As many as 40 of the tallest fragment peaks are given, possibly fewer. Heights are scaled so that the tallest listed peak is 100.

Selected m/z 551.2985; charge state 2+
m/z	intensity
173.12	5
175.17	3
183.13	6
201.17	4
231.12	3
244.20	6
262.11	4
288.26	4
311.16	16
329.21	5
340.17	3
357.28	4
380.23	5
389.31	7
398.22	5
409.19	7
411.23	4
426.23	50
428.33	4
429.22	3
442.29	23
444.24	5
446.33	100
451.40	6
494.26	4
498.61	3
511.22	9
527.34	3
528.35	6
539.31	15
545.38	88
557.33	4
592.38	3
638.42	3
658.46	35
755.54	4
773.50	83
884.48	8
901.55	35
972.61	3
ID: EAQDLVGTLR [high]
Chemical formula: C46H80N14O17 | Monoisotopic mass: 1100.5826 Da | Precursor error: -0.1 ppm | Matched intensity: 90% | Cleavages seen: 9 of 9 | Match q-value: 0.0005 | Precursor neutral mass: 1100.582 Da
Peak labels:
173.12	5	a(2)
175.17	3	y(1)
183.13	6	b(2)-H2O
201.17	4	b(2)
231.12	3	?
244.20	6	?
262.11	4	?
288.26	4	y(2)
311.16	16	b(3)-H2O
329.21	5	b(3)
340.17	3	?
357.28	4	?
380.23	5	?
389.31	7	y(3)
398.22	5	?
409.19	7	?
411.23	4	?
426.23	50	b(4)-H2O
428.33	4	y(4)-H2O
429.22	3	?
442.29	23	y(8)-H2O 2+
444.24	5	b(4)
446.33	100	y(4)
451.40	6	y(8) 2+
494.26	4	?
498.61	3	?
511.22	9	?
527.34	3	y(5)-H2O
528.35	6	y(5)-NH3
539.31	15	b(5)-H2O
545.38	88	y(5)
557.33	4	b(5)
592.38	3	?
638.42	3	b(6)-H2O
658.46	35	y(6)
755.54	4	y(7)-H2O
773.50	83	y(7)
884.48	8	y(8)-NH3
901.55	35	y(8)
972.61	3	y(9)

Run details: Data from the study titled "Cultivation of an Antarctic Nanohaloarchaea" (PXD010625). Sample details: run type: fraction series; organism: Candidatus Nanohaloarchaeum antarcticus with Halorubrum lacusprofundi (enrichment co-culture); material: cells (whole cell protein extract); extract: SDS-PAGE gel slice, in-gel trypsin digest; fraction: gel slice 175-315 kDa. Proteins were proteolysed with trypsin. Which instrument? Orbitrap Fusion Lumos. Fragment tolerance: 0.5 m/z.